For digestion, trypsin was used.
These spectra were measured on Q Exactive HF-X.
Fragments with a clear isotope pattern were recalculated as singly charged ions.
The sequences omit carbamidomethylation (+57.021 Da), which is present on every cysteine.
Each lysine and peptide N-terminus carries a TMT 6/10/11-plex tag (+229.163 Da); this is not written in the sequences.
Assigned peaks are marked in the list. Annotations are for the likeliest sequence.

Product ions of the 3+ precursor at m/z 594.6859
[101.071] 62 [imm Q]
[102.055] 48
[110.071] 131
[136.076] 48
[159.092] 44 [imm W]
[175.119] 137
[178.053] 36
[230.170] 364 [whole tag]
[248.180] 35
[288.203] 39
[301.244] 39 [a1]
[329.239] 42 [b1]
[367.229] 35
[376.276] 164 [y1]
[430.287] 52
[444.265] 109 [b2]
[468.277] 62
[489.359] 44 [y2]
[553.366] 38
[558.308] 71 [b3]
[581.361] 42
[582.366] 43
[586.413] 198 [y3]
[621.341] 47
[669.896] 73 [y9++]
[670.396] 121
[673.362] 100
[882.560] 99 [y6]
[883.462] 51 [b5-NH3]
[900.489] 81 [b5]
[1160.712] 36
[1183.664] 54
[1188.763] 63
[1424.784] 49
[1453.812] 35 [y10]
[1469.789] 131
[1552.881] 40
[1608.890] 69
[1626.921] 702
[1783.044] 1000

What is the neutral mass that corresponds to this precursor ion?
1781.036 Da, i.e. (m/z − 1.00728) × 3.

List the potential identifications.
- VDNWRPAQPLK: 99%

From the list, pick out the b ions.
b1, b2, b3 and b5.